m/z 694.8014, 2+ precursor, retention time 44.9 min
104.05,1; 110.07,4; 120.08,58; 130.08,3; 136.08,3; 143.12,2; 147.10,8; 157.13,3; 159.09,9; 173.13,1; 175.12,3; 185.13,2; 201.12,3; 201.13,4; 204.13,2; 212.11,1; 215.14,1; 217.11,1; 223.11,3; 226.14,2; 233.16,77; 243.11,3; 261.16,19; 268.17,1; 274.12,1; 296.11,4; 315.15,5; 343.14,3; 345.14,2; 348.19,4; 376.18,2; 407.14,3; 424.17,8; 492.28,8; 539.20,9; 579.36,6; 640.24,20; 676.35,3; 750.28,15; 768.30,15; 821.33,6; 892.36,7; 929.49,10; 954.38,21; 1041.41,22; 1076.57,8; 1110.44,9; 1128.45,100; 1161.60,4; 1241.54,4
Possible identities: {"FISSWQTDQC[+45.9877]K": 0.99}
Modified residues: methylthio (MMTS) blocking on C10
Calculated monoisotopic mass: 1387.5901 Da
Cleavages seen: 9 of 10
Source protein: Mucin-6 (EOD39_8227, A0A444U4I6)
Neutral mass: 1387.588 Da
Marked peaks:
m/z 296.11: y2
m/z 424.17: y3
m/z 539.20: y4
m/z 640.24: y5
m/z 768.30: y6
m/z 954.38: y7
m/z 1041.41: y8
m/z 1128.45: y9
m/z 1241.54: y10
m/z 261.16: b2
m/z 348.19: b3
m/z 407.14: y3-NH3
m/z 1110.44: y9-H2O
m/z 233.16: a2
m/z 173.13: internal IS-CO
m/z 201.12: internal IS
m/z 274.12: internal SW
m/z 315.15: internal WQ
m/z 345.14: internal QTD
m/z 120.08: imm(F)
m/z 159.09: imm(W)

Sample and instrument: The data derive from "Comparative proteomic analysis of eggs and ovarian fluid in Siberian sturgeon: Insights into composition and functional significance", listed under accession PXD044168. This sample is of Acipenser baerii origin. Cleaved with trypsin. Recorded on Orbitrap Exploris 480.